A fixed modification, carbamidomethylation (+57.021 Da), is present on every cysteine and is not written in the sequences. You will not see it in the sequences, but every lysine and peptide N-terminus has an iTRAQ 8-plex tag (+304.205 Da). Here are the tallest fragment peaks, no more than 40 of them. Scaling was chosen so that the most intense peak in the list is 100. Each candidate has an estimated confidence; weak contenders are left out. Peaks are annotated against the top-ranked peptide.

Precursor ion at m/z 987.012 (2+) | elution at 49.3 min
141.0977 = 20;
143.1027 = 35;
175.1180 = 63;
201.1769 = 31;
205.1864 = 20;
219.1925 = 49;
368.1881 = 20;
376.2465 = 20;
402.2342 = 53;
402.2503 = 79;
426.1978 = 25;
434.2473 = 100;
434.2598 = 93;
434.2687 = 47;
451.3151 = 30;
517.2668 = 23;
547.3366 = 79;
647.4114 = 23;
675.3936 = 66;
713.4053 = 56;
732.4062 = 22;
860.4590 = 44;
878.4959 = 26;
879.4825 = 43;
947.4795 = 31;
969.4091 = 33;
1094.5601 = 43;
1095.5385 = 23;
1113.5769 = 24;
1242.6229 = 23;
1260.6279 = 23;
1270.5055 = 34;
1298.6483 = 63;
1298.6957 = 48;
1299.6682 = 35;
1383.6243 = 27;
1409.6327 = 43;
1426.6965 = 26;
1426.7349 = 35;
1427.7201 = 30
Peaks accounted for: {"175.1180": "y1", "402.2503": "y3", "517.2668": "y4", "713.4053": "y6", "860.4590": "y7", "947.4795": "y8", "1094.5601": "y9", "1298.6483": "y11", "1426.6965": "y12", "434.2598": "b1", "547.3366": "b2", "675.3936": "b3", "732.4062": "b4", "879.4825": "b5", "1113.5769": "b7", "1260.6279": "b8", "1242.6229": "b8-H2O", "647.4114": "a3", "426.1978": "internal PVDN"}
Top hit: EIQGFFSFPVDNLR
Confidence: secure, 99%
Mods: only the fixed ones
Molecular formula: C85[13C]7H137N22[15N]O25
Calculated mass: 1972.0361 Da
Share of listed intensity explained: 53%
Cleavages seen: 11 of 13
Source protein: Phosphoribosyl pyrophosphate synthetase associated protein 1 (PRPSAP1, A0ABI7Y9D8)
Protein's organism: Felis catus
Precursor neutral mass: 1972.009 Da

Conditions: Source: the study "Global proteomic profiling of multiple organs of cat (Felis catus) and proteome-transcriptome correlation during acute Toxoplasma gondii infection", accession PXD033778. Sample: Felis catus. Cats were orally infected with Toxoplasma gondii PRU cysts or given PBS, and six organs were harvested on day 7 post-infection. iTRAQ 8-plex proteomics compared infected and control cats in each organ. The sample: time: 7 days post-infection. The sample was digested using trypsin. Instrument = TripleTOF 5600.